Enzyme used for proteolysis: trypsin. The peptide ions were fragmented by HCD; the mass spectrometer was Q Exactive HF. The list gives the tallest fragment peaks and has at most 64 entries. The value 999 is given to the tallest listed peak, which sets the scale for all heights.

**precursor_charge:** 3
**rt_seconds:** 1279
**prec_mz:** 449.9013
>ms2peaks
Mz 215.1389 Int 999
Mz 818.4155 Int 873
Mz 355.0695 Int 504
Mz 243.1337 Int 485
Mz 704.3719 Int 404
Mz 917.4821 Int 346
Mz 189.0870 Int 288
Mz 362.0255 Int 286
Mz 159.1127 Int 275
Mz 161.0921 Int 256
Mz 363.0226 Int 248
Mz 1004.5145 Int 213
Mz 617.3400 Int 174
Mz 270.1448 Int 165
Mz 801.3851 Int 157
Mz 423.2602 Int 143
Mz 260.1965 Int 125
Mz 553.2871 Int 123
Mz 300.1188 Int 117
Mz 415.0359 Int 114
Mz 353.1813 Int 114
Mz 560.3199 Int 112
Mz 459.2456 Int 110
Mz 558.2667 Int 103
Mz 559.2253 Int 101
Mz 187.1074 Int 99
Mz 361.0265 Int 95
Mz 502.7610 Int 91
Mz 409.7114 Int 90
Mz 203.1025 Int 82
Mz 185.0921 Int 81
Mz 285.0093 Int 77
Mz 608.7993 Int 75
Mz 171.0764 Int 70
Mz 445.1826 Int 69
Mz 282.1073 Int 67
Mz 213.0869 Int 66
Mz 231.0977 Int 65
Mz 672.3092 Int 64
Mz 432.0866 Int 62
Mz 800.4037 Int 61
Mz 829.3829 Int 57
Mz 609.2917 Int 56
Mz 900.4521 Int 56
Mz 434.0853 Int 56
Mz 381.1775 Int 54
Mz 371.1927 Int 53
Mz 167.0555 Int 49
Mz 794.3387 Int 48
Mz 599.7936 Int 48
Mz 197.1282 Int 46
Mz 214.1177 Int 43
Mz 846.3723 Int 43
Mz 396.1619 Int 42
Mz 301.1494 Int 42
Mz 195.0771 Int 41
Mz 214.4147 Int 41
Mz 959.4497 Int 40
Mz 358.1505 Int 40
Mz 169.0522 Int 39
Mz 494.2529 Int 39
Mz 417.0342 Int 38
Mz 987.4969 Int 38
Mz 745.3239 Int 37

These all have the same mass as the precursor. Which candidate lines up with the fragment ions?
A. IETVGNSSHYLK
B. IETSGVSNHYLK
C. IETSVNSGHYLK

Which one? C, IETSVNSGHYLK.

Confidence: 0.99
What each peak is: 159.1127: internal SV-CO, 161.0921: internal TS-CO, 171.0764: internal TS-H2O, 187.1074: internal SV, 189.0870: internal TS, 203.1025: internal ET-CO, 213.0869: internal ET-H2O, 214.1177: internal VN, 215.1389: a2, 231.0977: internal ET, 243.1337: b2, 260.1965: y2, 301.1494: internal SVN, 358.1505: internal GHY, 396.1619: internal NSGH, 409.7114: y7(2+), 423.2602: y3, 445.1826: internal SGHY, 459.2456: y8(2+), 494.2529: y9-NH3(2+), 502.7610: y9(2+), 553.2871: y10(2+), 560.3199: y4, 608.7993: y11-H2O(2+), 609.2917: y11-NH3(2+), 617.3400: y5, 704.3719: y6, 800.4037: y7-H2O, 801.3851: y7-NH3, 818.4155: y7, 900.4521: y8-NH3, 917.4821: y8, 987.4969: y9-NH3, 1004.5145: y9